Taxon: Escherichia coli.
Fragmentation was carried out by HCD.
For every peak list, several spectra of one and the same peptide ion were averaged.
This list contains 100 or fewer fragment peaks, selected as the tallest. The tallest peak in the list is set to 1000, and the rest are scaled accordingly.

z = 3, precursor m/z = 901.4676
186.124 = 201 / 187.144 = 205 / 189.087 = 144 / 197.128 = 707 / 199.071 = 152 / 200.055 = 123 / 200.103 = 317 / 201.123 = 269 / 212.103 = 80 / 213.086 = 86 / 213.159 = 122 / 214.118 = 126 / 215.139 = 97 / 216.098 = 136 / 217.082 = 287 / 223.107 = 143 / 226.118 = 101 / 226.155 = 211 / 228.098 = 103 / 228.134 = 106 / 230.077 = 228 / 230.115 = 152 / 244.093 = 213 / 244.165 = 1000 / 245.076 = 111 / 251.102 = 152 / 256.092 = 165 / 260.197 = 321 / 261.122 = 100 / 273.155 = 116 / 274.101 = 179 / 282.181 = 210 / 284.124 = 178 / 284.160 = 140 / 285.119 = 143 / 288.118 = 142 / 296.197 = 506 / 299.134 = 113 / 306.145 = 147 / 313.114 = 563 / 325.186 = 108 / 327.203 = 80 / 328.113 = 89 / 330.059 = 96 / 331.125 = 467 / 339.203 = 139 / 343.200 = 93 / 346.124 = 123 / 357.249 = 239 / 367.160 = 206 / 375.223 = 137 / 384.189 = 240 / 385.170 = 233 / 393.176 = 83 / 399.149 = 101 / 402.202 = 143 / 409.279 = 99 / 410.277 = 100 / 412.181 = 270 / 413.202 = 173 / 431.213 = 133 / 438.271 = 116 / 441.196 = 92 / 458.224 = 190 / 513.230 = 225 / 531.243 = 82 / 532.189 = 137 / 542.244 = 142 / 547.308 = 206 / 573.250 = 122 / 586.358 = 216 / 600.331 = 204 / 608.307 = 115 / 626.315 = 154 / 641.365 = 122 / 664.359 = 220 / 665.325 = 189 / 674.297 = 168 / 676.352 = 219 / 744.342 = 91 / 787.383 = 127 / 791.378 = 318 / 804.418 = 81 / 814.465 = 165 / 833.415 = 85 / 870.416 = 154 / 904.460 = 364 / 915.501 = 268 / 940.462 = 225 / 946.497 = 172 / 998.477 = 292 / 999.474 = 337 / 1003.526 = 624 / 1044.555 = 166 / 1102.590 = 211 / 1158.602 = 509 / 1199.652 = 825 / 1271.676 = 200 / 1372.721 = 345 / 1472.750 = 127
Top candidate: AAYSSGKPAIGVGAGN(deam)TPVVIDETADIK 99%
Chemical formula: C118H192N30O42; Backbone bonds with an ion: 15 of 27; Source protein: Bifunctional aldehyde-alcohol dehydrogenase AdhE (adhE, P0A9Q7); Order not shown by the fragments: A1-Y3, S5-K7, P8-A9, G13-A14, G15-T17, P18-V20, T24-A25, I27-K28
What each peak is:
y11 1199.65
b11 1003.53
int. PVV 296.20
y8 904.46
y2 260.20
y7 791.38
y6 676.35
int. AGN(deam) 244.09
b12 1102.59
int. PAI 282.18
y5 547.31
y11^2 600.33
b7 665.33
int. GN(deam)T 274.10
int. N(deam)TPV 413.20
b10 946.50
int. GN(deam)T-H2O 256.09
b3 306.15
int. TAD 288.12
int. PAIG 339.20
y3 375.22
y14 1472.75
int. GVG 214.12
int. DET 346.12
int. SGK 273.16
int. PAIGV 438.27
int. VGA 228.13
int. KPAI 410.28
int. PVVI 409.28
int. DET-H2O 328.11
b9 833.42
b4 393.18
int. IGVG 327.20